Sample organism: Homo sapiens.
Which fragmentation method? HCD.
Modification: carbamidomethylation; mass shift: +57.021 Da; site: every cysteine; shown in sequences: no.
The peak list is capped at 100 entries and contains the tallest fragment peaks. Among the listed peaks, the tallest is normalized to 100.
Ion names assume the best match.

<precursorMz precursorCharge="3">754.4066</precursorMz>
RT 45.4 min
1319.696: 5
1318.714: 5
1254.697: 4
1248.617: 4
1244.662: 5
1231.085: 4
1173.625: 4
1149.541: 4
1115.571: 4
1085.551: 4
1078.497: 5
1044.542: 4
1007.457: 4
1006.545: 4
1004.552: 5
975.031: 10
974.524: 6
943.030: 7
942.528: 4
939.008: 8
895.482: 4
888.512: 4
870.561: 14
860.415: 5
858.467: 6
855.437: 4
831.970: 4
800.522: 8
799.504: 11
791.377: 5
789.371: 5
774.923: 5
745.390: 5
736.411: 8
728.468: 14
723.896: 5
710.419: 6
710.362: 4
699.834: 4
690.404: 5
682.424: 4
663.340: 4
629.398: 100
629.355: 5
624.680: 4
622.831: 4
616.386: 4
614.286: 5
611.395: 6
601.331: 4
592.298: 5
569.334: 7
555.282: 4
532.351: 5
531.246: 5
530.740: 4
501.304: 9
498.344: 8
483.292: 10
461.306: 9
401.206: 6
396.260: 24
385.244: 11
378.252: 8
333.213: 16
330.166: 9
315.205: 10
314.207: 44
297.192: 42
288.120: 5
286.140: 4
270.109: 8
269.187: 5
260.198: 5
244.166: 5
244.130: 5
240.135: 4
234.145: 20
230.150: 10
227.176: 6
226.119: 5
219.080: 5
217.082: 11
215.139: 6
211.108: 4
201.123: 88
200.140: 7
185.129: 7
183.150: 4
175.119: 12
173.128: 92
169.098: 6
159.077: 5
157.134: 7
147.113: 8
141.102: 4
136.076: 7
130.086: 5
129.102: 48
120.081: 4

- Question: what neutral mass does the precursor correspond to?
  2260.198 Da. Working: subtract the proton mass 1.00728 from the m/z, then multiply by 3.

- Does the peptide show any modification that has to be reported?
  Yes. What should be reported: oxidation on M13.

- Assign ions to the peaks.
  * 147.11 = y1
* 234.15 = y2
* 333.21 = y3
* 461.31 = y4
* 532.35 = y5
* 629.40 = y6
* 315.21 = y6 2+
* 728.47 = y7
* 799.50 = y8
* 201.12 = b2
* 314.21 = b3
* 385.24 = b4
* 129.10 = y1-H2O
* 130.09 = y1-NH3
* 611.40 = y6-H2O
* 173.13 = a2
* 141.10 = int(PA-CO)
* 157.13 = int(LA-CO)
* 159.08 = int(AS)
* 169.10 = int(PA)
* 185.13 = int(LA)
* 200.14 = int(AK)
* 215.14 = int(LT)
* 217.08 = int(SE)
* 219.08 = int(AM(+15.99))
* 227.18 = int(LL)
* 230.15 = int(TK)
* 244.13 = int(KD)
* 270.11 = int(ASE-H2O)
* 288.12 = int(ASE)
* 297.19 = int(PAK)
* 330.17 = int(SEL)
* 396.26 = int(VPAK)
* 401.21 = int(LASE)
* 483.29 = int(PAKVS)

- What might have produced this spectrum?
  {"SLLASELTKDDAM(+15.99)AAVPAKVSK": 0.99}

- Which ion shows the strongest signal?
  m/z 629.398 is y6: the last 6 residues (PAKVSK), charge 1+.

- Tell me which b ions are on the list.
  b2, b3 and b4.

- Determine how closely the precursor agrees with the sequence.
  The calculated m/z equals 754.4068; accordingly, the error equals -0.2 ppm.